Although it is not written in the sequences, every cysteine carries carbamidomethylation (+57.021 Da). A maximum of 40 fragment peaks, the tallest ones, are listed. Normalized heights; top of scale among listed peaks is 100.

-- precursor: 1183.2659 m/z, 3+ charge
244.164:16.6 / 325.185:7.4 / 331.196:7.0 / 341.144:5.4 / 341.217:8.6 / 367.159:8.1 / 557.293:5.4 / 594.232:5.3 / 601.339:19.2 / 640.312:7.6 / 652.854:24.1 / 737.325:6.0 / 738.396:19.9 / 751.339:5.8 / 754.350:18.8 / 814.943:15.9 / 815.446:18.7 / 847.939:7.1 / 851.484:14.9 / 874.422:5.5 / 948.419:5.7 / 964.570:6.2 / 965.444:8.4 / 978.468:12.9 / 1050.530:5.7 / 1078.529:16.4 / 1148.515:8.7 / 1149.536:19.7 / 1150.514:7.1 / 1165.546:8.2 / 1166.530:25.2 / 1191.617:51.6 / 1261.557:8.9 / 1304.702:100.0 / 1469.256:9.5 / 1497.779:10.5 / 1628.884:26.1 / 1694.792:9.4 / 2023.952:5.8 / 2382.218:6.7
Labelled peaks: 325.185: PNI internal | 341.144: PNE internal | 594.232: b7-NH3 | 601.339: y6 | 640.312: PPSLMN internal | 652.854: y12^2+ | 738.396: y7 | 814.943: y15^2+ | 815.446: y15^2+ isotope | 851.484: y8 | 964.570: y9 | 1148.515: b12-H2O | 1166.530: b12 | 1191.617: y22^2+ | 1304.702: y12 | 1469.256: y27^2+ | 1497.779: y28^2+ | 1628.884: y15 | 2382.218: y22
Possible sequences:
* MGPGPNGPMVN[Deamidated]IPPSLMNNPNIPNEIIHGLQAGR	very low, 35%
* MGPGPNGPMVNIPPSLMNNPNIPNEIIHGLQAGR isolated at M+1	very low, 30%
* MGPGPN[Deamidated]GPMVNIPPSLMNNPNIPNEIIHGLQAGR	very low, 5%
Measured neutral mass: 3546.776 Da

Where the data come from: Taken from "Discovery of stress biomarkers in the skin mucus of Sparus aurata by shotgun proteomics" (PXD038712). Sample from Sparus aurata. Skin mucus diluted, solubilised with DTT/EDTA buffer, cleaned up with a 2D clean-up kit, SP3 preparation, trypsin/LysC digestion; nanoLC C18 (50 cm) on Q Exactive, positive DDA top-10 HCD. Sample details: material: skin mucus; treatment: hypoxia. The digestion used trypsin. MS/MS acquired on Q Exactive.